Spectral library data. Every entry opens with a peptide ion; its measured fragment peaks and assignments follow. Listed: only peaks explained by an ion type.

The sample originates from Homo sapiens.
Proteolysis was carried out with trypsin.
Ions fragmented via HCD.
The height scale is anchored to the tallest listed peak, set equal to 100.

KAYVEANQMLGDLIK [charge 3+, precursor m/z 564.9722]
129.102(26) = y1-H2O
136.076(100) = imm. Y
147.113(14) = y1
286.139(7) = internal-LGD
373.281(3) = y3
399.223(4) = internal-LGDL
417.179(2) = internal-MLGD
462.271(3) = b4
545.329(11) = y5
591.314(5) = b5
658.413(12) = y6
662.351(5) = b6
776.397(3) = b7
789.453(7) = y7
887.423(4) = b8-NH3
904.451(5) = b8
1035.492(1) = b9
Assignment confidence: 99%